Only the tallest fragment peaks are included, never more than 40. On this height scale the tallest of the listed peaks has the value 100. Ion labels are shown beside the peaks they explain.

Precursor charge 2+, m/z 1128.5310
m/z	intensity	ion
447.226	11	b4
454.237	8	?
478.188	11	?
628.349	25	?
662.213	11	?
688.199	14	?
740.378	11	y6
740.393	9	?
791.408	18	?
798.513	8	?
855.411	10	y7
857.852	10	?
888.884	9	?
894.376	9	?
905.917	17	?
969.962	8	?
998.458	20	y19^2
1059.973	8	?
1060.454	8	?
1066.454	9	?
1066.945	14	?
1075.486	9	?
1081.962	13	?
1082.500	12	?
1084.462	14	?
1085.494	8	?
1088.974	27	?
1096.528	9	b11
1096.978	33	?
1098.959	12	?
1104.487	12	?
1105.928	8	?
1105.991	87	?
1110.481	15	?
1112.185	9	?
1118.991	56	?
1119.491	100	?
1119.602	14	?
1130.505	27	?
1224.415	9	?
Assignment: FIGEGAYGMVASAFDHATQQR
Confidence in the match: very likely
Calculated monoisotopic mass: 2255.0430 Da
Precursor mass error: +2.0 ppm
Explained intensity: 8%
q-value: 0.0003
Measured neutral mass: 2255.047 Da
Order not fixed by the main ion series: F1-I2, G3-E4, G5-A11, S12-F14, H16-R21

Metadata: The sample material stems from Adineta vaga. Conditions of this sample: material: whole animal soluble protein extract. Proteolysis: trypsin. Analysis was carried out on timsTOF Pro.